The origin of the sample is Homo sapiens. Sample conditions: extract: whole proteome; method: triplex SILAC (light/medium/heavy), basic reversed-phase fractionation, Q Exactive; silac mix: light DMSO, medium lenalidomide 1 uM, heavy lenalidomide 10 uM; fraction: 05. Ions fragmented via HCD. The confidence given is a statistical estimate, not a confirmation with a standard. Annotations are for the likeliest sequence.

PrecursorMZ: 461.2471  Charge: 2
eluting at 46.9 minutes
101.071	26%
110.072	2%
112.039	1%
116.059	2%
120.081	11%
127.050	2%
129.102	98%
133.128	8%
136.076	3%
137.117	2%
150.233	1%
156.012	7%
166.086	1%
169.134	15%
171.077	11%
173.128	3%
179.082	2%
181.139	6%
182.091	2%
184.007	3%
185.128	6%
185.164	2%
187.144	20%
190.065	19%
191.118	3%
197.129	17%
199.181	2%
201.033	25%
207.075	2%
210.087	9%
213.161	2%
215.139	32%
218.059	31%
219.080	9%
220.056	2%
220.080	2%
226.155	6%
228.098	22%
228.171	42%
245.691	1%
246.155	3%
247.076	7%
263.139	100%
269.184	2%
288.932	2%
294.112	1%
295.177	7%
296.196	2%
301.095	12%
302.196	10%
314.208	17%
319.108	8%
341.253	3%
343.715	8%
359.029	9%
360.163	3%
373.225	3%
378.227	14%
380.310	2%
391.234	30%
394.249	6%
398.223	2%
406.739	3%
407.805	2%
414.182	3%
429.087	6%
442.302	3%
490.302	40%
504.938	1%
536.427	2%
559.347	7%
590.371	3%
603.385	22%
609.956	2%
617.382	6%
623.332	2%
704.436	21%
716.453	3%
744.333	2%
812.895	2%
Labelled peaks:
120.08	imm. F
166.09	y1
190.07	a2
218.06	b2
263.14	y2
296.20	int(TIV-H2O)
301.10	b3-H2O
302.20	y5²⁺
314.21	int(TIV)
319.11	b3
341.25	int(IVK)
343.72	y6-H2O²⁺
373.23	y3-H2O
391.23	y3
414.18	b4-H2O
442.30	int(TIVK)
490.30	y4
603.39	y5
704.44	y6
Likeliest peptide: GC[Carbamidomethyl]TIVKPF [secure, 99%]
Elemental formula: C42H68N10O11S; Precursor mass error: +0.7 ppm; Matched intensity: 41%; Neutral mass: 920.480 Da; Order taken from the database: G1-C2